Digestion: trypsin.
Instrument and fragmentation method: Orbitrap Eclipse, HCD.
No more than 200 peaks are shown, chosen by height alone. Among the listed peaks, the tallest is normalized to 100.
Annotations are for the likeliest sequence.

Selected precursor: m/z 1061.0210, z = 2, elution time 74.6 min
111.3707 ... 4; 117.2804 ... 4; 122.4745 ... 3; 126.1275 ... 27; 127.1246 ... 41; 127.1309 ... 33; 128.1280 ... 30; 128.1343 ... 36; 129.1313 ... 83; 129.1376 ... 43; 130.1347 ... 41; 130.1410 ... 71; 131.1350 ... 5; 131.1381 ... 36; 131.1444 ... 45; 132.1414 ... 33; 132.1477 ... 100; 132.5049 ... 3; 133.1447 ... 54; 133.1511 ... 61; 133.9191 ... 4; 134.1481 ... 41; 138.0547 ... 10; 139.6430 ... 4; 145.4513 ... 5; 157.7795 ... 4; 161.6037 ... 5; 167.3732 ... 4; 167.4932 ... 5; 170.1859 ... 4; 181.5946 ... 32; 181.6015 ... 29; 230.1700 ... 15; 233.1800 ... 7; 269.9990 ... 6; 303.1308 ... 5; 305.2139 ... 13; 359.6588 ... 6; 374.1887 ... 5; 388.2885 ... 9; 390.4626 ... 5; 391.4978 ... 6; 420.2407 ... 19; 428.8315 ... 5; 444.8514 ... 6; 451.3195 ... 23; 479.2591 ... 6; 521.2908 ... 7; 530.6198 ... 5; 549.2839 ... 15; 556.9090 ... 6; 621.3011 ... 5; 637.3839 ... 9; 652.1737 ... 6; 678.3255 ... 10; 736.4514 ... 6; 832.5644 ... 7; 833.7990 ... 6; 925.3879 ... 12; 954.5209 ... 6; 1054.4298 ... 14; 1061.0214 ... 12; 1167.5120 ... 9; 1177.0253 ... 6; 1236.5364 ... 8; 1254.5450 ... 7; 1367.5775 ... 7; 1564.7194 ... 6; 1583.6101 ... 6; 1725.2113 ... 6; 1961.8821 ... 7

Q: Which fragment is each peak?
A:
451.3195	y1
637.3839	y3
736.4514	y4
954.5209	y6
420.2407	b1
549.2839	b2
678.3255	b3
925.3879	b5
1054.4298	b6
1167.5120	b7
1254.5450	b8
1236.5364	b8-H2O
1367.5775	b9-H2O
521.2908	a2
1061.0214	precursor++
305.2139	intact tag
126.1275	reporter ion
127.1246	reporter ion
127.1309	reporter ion
128.1280	reporter ion
128.1343	reporter ion
129.1313	reporter ion
129.1376	reporter ion
130.1347	reporter ion
130.1410	reporter ion
131.1350	reporter ion
131.1381	reporter ion
131.1444	reporter ion
132.1414	reporter ion
132.1477	reporter ion
133.1447	reporter ion
133.1511	reporter ion
134.1481	reporter ion

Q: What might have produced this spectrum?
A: [TMTpro]-DEEC[Carbamidomethyl]SELSMVADK[TMTpro]
Confidence: 99%
Close rivals: n/a